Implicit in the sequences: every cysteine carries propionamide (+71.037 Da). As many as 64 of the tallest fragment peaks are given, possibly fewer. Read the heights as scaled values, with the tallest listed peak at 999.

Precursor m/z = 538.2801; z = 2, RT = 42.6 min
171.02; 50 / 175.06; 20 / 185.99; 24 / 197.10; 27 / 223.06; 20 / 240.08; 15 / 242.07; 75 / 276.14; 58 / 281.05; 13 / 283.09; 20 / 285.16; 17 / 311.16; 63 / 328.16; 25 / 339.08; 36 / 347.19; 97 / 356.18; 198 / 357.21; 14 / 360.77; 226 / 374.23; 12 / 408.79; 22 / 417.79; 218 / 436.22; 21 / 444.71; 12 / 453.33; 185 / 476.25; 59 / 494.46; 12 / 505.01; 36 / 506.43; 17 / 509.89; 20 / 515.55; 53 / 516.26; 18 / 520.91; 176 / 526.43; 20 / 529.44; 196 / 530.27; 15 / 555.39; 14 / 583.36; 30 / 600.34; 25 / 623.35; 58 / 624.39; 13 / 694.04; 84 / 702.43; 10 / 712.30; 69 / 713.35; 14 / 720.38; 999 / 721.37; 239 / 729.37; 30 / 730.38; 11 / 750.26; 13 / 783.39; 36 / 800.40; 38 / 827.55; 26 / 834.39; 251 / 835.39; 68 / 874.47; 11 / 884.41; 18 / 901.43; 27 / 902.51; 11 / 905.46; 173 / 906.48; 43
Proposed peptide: GLANPFEATR, probability 0.99
Modified residues: none; Calculated monoisotopic mass: 1074.5458 Da; Error: -0.1 ppm; Explained intensity: 82%; Bond coverage: 8 of 9; Observed mass: 1074.546 Da; Order not fixed by the main ion series: G1-L2
Identified fragments:
mz,ion
171.02,b2
175.06,y1
242.07,b3
276.14,y2
328.16,a4
339.08,b4-NH3
347.19,y3
356.18,b4
357.21,b4 M+1
360.77,y6++
417.79,y7++
436.22,b5-NH3
453.33,b5 or y8++
476.25,y4
529.44,p-H2O++
583.36,b6-NH3
600.34,b6
623.35,y5
624.39,y5 M+1
712.30,b7-NH3
713.35,b7-NH3 M+1
720.38,y6
721.37,y6 M+1
729.37,b7
730.38,b7 M+1
783.39,b8-NH3
800.40,b8
834.39,y7
835.39,y7 M+1
901.43,b9
902.51,b9 M+1
905.46,y8
906.48,y8 M+1

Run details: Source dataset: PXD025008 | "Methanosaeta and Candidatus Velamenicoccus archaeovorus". The sample: run type: fraction series; organism: Methanosaeta and Candidatus Velamenicoccus archaeovorus (enrichment culture); material: cells; medium: methanogenic medium with limonene as carbon source; extract: 10 000 S pellet (10kS cells); fraction: gel slice 10. Cleavage enzyme: trypsin. Tandem mass spectra were obtained on LTQ Orbitrap Velos by means of CID fragmentation. Fragments were measured at unit resolution, so match them within 0.5 m/z.